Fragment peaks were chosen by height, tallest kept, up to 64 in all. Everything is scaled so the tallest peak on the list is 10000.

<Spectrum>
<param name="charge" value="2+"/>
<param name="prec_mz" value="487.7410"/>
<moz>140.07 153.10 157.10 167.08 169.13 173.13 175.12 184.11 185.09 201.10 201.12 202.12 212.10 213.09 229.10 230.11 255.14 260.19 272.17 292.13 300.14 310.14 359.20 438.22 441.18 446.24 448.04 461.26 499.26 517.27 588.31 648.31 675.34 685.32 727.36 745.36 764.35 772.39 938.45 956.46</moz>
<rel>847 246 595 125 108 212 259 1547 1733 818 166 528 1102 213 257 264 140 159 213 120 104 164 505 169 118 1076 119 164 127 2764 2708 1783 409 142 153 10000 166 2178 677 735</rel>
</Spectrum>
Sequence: QTPMASSPR (0.99)
Modified residues: none | Elemental formula: C39H67N13O14S | Monoisotopic mass: 973.4651 Da | Precursor mass error: +2.4 ppm | Explained intensity: 67% | Cleavages seen: 7 of 8 | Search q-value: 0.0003 | Protein match: Heterochromatin protein 1-binding protein 3 (HP1BP3, Q5SSJ5) | Protein positions: 150-158 | Species: Homo sapiens | Measured neutral mass: 973.467 Da | Order not shown by the fragments: Q1-T2
Matched peaks:
| m/z | ion |
|---|---|
| 157.10 | int(SP-CO) |
| 167.08 | int(SP-H2O) |
| 175.12 | y1 |
| 185.09 | int(SP) |
| 201.10 | int(PM-CO) |
| 202.12 | a2 |
| 212.10 | b2-H2O |
| 213.09 | b2-NH3 |
| 229.10 | int(PM) |
| 230.11 | b2 |
| 255.14 | y2-NH3 |
| 272.17 | y2 |
| 300.14 | int(PMA) |
| 310.14 | b3-NH3 |
| 359.20 | y3 |
| 441.18 | b4-NH3 |
| 446.24 | y4 |
| 499.26 | y5-H2O |
| 517.27 | y5 |
| 648.31 | y6 |
| 745.36 | y7 |

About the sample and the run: This one is from Homo sapiens. Conditions of this sample: strain: HCT116; material: cells; treatment: doxorubicin and biotin; dose: doxorubicin 1 µM; biotin 50 µM; time: 24 h; medium: McCoy's 5A with dialyzed FBS; extract: streptavidin enrichment of biotinylated proteins. Digestion was done with trypsin. Spectra were acquired on Q Exactive. Multiply charged fragments may be listed at their singly charged m/z, since the data were charge-deconvoluted.